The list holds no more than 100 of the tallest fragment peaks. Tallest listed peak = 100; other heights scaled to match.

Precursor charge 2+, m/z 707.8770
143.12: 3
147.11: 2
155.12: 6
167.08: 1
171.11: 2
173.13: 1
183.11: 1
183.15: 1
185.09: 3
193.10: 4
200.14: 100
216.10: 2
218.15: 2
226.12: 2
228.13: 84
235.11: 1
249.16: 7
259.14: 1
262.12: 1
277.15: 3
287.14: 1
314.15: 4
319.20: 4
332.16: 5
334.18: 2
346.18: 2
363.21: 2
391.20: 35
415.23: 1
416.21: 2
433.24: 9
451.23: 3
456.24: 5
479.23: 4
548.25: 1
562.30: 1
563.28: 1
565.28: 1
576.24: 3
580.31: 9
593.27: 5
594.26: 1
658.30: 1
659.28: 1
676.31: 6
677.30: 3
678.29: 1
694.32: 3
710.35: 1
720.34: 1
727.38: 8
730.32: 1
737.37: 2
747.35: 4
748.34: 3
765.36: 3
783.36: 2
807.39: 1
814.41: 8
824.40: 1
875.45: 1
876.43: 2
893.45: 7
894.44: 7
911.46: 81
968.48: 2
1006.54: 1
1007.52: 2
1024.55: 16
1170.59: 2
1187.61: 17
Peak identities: 147.11 = y1, 218.15 = y2, 319.20 = y3, 433.24 = y4, 580.31 = y5, 727.38 = y6, 814.41 = y7, 911.46 = y8, 456.24 = y8(2+), 1024.55 = y9, 1187.61 = y10, 228.13 = b2, 391.20 = b3, 415.23 = y4-18, 416.21 = y4-17, 562.30 = y5-18, 563.28 = y5-17, 710.35 = y6-17, 893.45 = y8-18, 894.44 = y8-17, 1006.54 = y9-18, 1007.52 = y9-17, 1170.59 = y10-17, 200.14 = a2, 363.21 = a3, 167.08 = PS-18 internal, 185.09 = PS internal, 216.10 = NT internal, 235.11 = SF internal, 249.16 = LY-28 internal, 262.12 = FN internal, 277.15 = LY internal, 287.14 = NTA internal, 314.15 = PSF-18 internal, 332.16 = PSF internal, 479.23 = PSFF internal, 593.27 = PSFFN internal, 694.32 = PSFFNT internal
Candidates:
* [+57.0215]-GLYLPSFFNTAK (0.75)

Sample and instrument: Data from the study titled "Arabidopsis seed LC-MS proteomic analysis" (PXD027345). The sample material stems from Arabidopsis thaliana. Freeze-dried seeds extracted in Tris/sucrose/KCl/MgCl2 buffer with cycloheximide and chloramphenicol; chloroform/methanol precipitation; tryptic digest; Oasis HLB SPE cleanup; nanoAcquity 2-D UPLC coupled to Q Exactive HF. The sample: strain: Columbia-0; material: germinating seeds; genotype: wild type; extract: total protein, chloroform/methanol precipitation, tryptic digest. The protease here was trypsin. Instrument = Q Exactive HF; fragmentation = HCD.